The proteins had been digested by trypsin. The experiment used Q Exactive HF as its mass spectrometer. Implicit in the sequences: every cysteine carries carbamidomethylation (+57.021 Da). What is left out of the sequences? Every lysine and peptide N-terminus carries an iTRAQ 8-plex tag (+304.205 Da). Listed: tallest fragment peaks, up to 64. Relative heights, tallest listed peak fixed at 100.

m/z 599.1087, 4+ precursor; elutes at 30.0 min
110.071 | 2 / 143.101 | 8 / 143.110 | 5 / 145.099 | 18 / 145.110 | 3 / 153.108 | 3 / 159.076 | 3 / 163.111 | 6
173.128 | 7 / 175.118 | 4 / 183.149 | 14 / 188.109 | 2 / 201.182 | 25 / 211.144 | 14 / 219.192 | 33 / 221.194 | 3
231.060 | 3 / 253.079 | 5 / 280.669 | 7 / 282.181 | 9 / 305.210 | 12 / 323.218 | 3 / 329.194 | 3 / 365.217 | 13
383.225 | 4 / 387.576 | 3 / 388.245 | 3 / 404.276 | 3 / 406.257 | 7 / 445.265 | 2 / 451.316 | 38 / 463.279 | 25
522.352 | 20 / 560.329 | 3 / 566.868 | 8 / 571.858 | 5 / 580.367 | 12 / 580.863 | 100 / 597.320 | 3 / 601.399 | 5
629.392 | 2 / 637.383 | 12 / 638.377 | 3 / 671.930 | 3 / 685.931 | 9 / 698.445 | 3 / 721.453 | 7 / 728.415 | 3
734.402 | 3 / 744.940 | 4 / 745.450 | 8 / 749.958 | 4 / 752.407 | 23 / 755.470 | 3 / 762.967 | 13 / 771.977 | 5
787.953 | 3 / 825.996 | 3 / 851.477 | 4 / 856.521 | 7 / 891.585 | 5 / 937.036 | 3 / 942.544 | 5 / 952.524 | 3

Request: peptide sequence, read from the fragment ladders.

Precursor (4+) at m/z 599.1087: neutral mass 2392.406 Da.

y ladder from the C-terminus, baseline water + proton = 19.018:
y1 451.316: +432.298 = K(+304.21)
y2 522.352: +71.036 = A
y3 637.383: +115.031 = D
y4 752.407: +115.024 = D
y5 851.477: +99.070 = V
y6 952.524: +101.047 = T
Taking the last y ion from MH+ leaves 1440.89 = a gap of unknown composition

Beginning at a proton (1.007), read the b ions from the N-terminus:
b1 406.257: +405.250 = T with the terminal +304.21
b2 463.279: +57.022 = G
b3 560.329: +97.050 = P
b5 728.415: +168.086 = possibly A + P (order not shown)

Joining the ladders at b 728.415 and y 952.524: 713.48 = a gap of unknown composition

That gives TGP<gap 168.086><gap 713.48>TVDDAK; these steps do not settle the rest.

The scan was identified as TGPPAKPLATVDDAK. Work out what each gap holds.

168.086 Da is PA, whose residues add up to 168.090.
713.48 Da is K(itraq8)PLA, whose residues add up to 713.474.
Its calculated mass is 2392.409 Da, and the precursor gives 2392.406.

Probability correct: 99%
Identified fragments:
451.316,y1
522.352,y2
637.383,y3
752.407,y4
851.477,y5
952.524,y6
406.257,b1
463.279,b2
560.329,b3
728.415,b5
580.863,b6²⁺
629.392,b7²⁺
685.931,b8²⁺
721.453,b9²⁺
771.977,b10²⁺
734.402,y4-H2O
445.265,b2-H2O
571.858,b6-H2O²⁺
762.967,b10-H2O²⁺
183.149,internal PL-CO
211.144,internal PL
231.060,internal DD
282.181,internal PLA
383.225,internal PLAT
597.320,internal PLATVD
601.399,internal PAK
698.445,internal PPAK
305.210,intact tag